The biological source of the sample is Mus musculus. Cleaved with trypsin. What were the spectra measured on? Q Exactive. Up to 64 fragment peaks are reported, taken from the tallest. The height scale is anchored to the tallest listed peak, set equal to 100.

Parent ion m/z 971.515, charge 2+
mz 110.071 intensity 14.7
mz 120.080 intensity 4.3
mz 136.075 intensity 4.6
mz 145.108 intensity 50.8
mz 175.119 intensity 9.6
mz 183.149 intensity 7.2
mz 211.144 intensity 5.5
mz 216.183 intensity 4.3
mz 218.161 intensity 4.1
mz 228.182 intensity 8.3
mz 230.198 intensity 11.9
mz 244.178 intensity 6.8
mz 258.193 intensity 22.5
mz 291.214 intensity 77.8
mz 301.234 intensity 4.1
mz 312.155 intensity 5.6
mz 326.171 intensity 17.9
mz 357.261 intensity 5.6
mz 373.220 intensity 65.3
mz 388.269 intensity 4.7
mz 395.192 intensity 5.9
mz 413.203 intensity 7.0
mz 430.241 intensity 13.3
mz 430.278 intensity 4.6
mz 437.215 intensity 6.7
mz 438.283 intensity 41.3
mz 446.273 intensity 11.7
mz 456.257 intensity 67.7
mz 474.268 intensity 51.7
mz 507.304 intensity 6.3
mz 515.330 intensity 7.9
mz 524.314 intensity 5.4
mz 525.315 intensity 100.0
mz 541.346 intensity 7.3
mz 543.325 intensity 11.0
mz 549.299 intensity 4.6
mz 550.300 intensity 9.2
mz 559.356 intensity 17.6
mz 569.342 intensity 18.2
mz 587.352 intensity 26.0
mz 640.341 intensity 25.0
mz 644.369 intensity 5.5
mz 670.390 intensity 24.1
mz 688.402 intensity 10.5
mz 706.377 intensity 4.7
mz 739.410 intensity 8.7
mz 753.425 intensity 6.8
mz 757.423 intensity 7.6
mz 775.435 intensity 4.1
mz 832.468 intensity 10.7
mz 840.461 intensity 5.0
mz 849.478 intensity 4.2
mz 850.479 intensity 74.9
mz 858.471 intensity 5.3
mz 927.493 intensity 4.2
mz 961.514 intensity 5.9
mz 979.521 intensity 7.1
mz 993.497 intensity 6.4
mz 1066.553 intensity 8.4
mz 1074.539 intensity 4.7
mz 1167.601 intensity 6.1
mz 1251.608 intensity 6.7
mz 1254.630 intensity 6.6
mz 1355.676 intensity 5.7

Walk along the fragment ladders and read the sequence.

Taking the precursor at m/z 971.515 with its charge of 2+, we get a neutral mass of 1941.015 Da.

y ladder (C-terminus first), start = water + proton (19.018):
y1 291.214: +272.196 = K(+144.10)
y2 438.283: +147.069 = F
y3 525.315: +87.032 = S
y4 640.341: +115.026 = D
y5 753.425: +113.084 = L/I
y6 850.479: +97.054 = P
y7 979.521: +129.042 = E
y8 1066.553: +87.032 = S
y9 1167.601: +101.048 = T
y10 1254.630: +87.029 = S
y11 1355.676: +101.046 = T
The gap from the last y ion to the whole peptide (MH+) is 586.35, which corresponds to unidentified residues

Series: b; read from: N-terminus; start: a proton (1.007):
b1 258.193: +257.186 = L/I with the terminal +144.10
b2 373.220: +115.027 = D
b3 474.268: +101.048 = T
b4 587.352: +113.084 = L/I
b5 688.402: +101.050 = T
b6 775.435: +87.033 = S

Peptide match (itraq4)-LDTLTSTSEPLDSFK(itraq4); calc. mass 1941.019 Da. The steps do not tell L from I, so the letters chosen there are not shown by the ladders.

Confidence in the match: very strong, 99%
Fragment matches: 525.315 [y3] | 291.214 [y1] | 850.479 [y6] | 456.257 [b3-18] | 373.220 [b2] | 474.268 [b3] | 145.108 [cleaved tag] | 438.283 [y2] | 587.352 [b4] | 640.341 [y4] | 670.390 [b5-18] | 258.193 [b1] | 569.342 [b4-18] | 326.171 [PLD internal] | 559.356 [a4] | 230.198 [a1] | 446.273 [a3] | 832.468 [y6-18] | 688.402 [b5] | 1066.553 [y8] | 757.423 [b6-18] | 183.149 [PL-28 internal] | 979.521 [y7] | 413.203 [PLDS internal] | 753.425 [y5] | 1254.630 [y10] | 507.304 [y3-18] | 1167.601 [y9] | 961.514 [y7-18] | 1355.676 [y11] | 211.144 [PL internal] | 858.471 [b7-18] | 1074.539 [b9-18] | 120.080 [immonium F] | 775.435 [b6]